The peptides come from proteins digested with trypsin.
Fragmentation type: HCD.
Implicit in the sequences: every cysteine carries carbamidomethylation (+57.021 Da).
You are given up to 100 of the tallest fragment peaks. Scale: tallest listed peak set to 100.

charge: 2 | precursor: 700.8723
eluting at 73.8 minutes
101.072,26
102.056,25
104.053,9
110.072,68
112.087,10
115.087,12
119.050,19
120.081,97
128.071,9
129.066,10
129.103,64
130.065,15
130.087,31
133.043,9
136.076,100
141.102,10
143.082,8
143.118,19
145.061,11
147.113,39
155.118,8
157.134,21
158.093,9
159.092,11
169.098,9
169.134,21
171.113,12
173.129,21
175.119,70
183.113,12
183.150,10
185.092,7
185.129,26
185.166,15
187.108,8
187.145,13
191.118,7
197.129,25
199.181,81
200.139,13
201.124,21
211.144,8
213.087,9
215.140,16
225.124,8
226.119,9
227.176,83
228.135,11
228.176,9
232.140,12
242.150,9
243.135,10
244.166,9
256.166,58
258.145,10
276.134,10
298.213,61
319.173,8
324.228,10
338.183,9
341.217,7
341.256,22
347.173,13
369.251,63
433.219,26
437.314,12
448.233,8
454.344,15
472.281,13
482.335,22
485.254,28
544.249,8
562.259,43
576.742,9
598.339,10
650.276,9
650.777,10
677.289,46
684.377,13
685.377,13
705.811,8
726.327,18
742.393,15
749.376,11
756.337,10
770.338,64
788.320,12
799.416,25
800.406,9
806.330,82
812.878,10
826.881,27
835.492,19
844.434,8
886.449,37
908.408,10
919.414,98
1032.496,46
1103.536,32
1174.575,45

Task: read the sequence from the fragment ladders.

For the precursor at m/z 700.8723 in charge state 2+, the neutral mass is 1399.730 Da.

For the y series, read from the C-terminus and start from water plus a proton (19.018):
y1 175.119: +156.101 = R
y2 232.140: +57.021 = G
y3 319.173: +87.033 = S
y ion 433.219: +114.046 = possibly N, or G + G
y ion 562.259: +129.040 = E
y ion 677.289: +115.030 = D
y ion 806.330: +129.041 = E
y ion 919.414: +113.084 = L/I
y ion 1032.496: +113.082 = L/I
y ion 1103.536: +71.040 = A
y ion 1174.575: +71.039 = A
What is left from the last y ion to MH+: 226.16 = possibly L/I + L/I

The b ions, taken from the N-terminus, build up from a proton (1.007):
b2 227.176: +226.169 = possibly L/I + L/I
b3 298.213: +71.037 = A
b4 369.251: +71.038 = A
b5 482.335: +113.084 = L/I

That gives <gap 226.169>AALLEDE<gap 114.046>SGR; these steps do not settle the rest. L = Leu or Ile.

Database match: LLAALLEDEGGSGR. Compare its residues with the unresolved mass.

226.169: LL, 226.168 by calculation
114.046: GG, 114.043 by calculation
The peptide's calculated mass is 1399.731 Da.

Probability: 99%
Explained peaks:
175.119	y1
232.140	y2
319.173	y3
433.219	y5
562.259	y6
677.289	y7
806.330	y8
919.414	y9
1032.496	y10
1103.536	y11
1174.575	y12
227.176	b2
298.213	b3
369.251	b4
482.335	b5
158.093	y1-NH3
544.249	y6-H2O
788.320	y8-H2O
199.181	a2
341.256	a4
454.344	a5
256.166	int(LAA)
102.056	imm(E)
112.087	imm(R-NH3)